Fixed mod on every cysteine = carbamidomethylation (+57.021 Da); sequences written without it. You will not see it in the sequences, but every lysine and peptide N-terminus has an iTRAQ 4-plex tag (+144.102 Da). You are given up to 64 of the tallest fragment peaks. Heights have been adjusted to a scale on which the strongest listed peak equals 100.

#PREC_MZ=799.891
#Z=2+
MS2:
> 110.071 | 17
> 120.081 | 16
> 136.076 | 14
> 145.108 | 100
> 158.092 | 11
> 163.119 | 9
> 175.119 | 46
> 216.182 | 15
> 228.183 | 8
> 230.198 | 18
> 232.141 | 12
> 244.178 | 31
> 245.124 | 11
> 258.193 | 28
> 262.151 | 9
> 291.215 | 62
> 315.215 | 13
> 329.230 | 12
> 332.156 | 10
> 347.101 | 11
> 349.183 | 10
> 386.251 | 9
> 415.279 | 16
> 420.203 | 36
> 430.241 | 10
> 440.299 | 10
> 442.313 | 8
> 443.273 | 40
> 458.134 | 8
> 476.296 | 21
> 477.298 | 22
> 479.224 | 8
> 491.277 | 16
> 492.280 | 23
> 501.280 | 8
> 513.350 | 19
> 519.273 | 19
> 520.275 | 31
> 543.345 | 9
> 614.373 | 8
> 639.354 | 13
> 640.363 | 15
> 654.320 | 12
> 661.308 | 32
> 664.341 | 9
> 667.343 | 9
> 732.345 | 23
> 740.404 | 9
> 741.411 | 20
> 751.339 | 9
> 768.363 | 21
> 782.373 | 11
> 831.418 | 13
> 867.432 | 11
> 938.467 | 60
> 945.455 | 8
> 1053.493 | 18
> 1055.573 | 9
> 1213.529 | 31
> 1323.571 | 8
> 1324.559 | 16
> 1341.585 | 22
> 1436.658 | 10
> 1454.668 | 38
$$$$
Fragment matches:
m/z 175.119: y1 +R
m/z 262.151: y2 +S
m/z 349.183: y3 +S
m/z 654.320: y6 +SAF
m/z 768.363: y7 +N
m/z 867.432: y8 +V
m/z 938.467: y9 +A
m/z 1053.493: y10 +D
m/z 1213.529: y11 +C
m/z 1341.585: y12 +Q
m/z 258.193: b1 +L
m/z 386.251: b2 +Q
m/z 661.308: b4 +CD
m/z 732.345: b5 +A
m/z 831.418: b6 +V
m/z 945.455: b7 +N
m/z 158.092: y1-NH3
m/z 245.124: y2-NH3
m/z 332.156: y3-NH3
m/z 479.224: y4-NH3
m/z 751.339: y7-NH3
m/z 1323.571: y12-H2O
m/z 1324.559: y12-NH3
m/z 230.198: a1
m/z 347.101: internal-CDA
m/z 120.081: imm F
m/z 145.108: tag ion
Best match: LQCDAVNSAFSSR
Confidence: firm, 99%
Modifications: only the fixed ones
Calculated monoisotopic mass: 1597.7640 Da
Explained intensity: 47%
Protein match: Tektin-4 (Tekt4, Q149S1)
Taxon: Mus musculus
Precursor neutral mass: 1597.767 Da
Residues whose order the peaks leave open: S8-F10

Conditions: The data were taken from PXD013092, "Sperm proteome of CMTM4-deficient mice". Material from Mus musculus was analysed. Experimental condition: material: sperm; itraq mix: Cmtm4 knockout and wild type. The peptides come from proteins digested with trypsin. Source instrument: Q Exactive.